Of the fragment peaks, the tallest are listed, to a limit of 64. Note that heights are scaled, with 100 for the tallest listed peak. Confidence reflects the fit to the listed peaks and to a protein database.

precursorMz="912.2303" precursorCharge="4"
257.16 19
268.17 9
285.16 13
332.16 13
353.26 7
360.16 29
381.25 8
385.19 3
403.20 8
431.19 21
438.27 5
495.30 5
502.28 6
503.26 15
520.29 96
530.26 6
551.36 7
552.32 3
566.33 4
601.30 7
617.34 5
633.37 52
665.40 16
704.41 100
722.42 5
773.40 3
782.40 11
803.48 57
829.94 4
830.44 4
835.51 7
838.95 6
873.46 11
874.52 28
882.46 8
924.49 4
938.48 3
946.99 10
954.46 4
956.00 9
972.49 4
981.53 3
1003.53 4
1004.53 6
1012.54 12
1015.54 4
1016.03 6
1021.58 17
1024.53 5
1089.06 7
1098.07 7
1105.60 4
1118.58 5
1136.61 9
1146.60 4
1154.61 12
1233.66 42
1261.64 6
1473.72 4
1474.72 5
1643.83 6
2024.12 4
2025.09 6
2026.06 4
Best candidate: unassigned

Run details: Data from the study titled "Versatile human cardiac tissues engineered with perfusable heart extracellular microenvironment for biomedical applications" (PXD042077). Taxonomy: Sus scrofa domesticus. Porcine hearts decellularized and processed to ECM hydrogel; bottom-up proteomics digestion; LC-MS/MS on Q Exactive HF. Conditions of this sample: material: decellularized heart extracellular matrix hydrogel. The enzyme used for digestion was trypsin. Mass spectrometer Q Exactive HF, fragmentation HCD.